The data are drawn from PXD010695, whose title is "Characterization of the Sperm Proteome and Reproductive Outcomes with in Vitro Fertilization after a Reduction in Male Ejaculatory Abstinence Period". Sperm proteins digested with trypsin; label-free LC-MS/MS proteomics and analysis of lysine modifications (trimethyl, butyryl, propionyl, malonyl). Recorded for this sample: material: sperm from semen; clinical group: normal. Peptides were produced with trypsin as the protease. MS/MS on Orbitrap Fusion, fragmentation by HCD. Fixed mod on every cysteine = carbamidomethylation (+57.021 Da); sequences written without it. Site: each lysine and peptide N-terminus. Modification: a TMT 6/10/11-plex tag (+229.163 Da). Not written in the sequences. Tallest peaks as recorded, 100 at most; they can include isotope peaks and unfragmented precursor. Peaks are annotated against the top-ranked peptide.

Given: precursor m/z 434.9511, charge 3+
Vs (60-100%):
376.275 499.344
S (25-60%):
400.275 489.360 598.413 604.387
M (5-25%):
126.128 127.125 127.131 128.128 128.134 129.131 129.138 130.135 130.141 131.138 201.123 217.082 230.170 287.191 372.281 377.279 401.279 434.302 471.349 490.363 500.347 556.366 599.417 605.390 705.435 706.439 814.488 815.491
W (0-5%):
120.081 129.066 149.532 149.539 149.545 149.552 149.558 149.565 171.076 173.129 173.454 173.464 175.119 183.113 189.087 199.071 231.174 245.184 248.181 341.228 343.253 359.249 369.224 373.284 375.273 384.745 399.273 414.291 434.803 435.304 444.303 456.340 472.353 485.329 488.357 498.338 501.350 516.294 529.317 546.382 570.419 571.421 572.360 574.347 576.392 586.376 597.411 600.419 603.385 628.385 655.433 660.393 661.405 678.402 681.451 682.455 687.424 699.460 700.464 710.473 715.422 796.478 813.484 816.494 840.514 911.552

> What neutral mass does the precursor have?
Computed: 1301.831 Da. Method: (m/z − 1.00728) × 3.

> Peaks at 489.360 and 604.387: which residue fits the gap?
Taking the difference yields 115.027, in agreement with aspartate (D), residue mass 115.027.

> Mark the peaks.
376.28: y1 +K, 489.36: y2 +L, 245.18: y2^2+, 604.39: y3 +D, 705.44: y4 +T, 287.19: b1 +G, 400.28: b2 +L, 499.34: b3 +V, 598.41: b4 +V, 699.46: b5 +T, 814.49: b6 +D, 359.25: y1-NH3, 586.38: y3-H2O, 687.42: y4-H2O, 681.45: b5-H2O, 796.48: b6-H2O, 372.28: a2, 471.35: a3, 570.42: a4, 173.13: int. VT-CO, 183.11: int. VT-H2O, 189.09: int. TD-CO, 199.07: int. TD-H2O, 201.12: int. VT, 217.08: int. TD, 230.17: cleaved tag, 126.13: reporter, 127.13: reporter, 127.13: reporter, 128.13: reporter, 128.13: reporter, 129.13: reporter, 129.14: reporter, 130.14: reporter, 130.14: reporter, 131.14: reporter, 231.17: cleaved tag 13C, 373.28: a2 13C, 377.28: y1 13C, 401.28: b2 13C, 472.35: a3 13C, 490.36: y2 13C, 500.35: b3 13C, 501.35: b3 13C2, 571.42: a4 13C, 599.42: b4 13C, 600.42: b4 13C2, 605.39: y3 13C, 682.46: b5-H2O 13C, 700.46: b5 13C, 706.44: y4 13C, 815.49: b6 13C, 816.49: b6 13C2

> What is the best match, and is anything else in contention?
GLVVTDLK - firm

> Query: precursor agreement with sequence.
Since the calculated m/z is 434.9514, the error works out to -0.7 ppm.